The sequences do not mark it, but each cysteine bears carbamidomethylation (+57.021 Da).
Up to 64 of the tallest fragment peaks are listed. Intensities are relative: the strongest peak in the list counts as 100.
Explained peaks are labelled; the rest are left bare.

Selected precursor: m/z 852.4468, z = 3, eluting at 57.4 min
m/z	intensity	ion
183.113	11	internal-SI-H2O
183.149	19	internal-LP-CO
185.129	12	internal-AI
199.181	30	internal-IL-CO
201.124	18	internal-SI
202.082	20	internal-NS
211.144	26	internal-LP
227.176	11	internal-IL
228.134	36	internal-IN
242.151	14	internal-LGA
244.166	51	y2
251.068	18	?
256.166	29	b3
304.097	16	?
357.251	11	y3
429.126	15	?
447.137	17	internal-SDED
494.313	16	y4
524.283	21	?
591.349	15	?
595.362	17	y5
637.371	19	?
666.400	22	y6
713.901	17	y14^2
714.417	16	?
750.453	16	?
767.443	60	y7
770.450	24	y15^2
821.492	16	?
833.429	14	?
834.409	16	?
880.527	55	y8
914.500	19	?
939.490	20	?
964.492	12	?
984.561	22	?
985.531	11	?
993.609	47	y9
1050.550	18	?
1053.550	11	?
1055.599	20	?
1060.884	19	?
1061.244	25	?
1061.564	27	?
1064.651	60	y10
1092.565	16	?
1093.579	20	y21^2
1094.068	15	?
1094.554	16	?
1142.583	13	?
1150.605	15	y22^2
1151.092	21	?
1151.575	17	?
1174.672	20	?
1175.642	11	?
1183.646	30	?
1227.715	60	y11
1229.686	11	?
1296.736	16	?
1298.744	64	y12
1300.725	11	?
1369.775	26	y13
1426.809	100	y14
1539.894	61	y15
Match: AAINSDEDSILGAAYALLTATHLPK
Confidence in the match: 0.99
Modifications: none
Chemical formula: C113H183N29O38
Monoisotopic mass: 2554.3279 Da
Mass error: -3.6 ppm
Matched intensity: 62%
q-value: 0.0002

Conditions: Organism of origin: Pocillopora acuta. Digested with trypsin. Mass spectrometer: Q Exactive HF. Fragmentation method: HCD.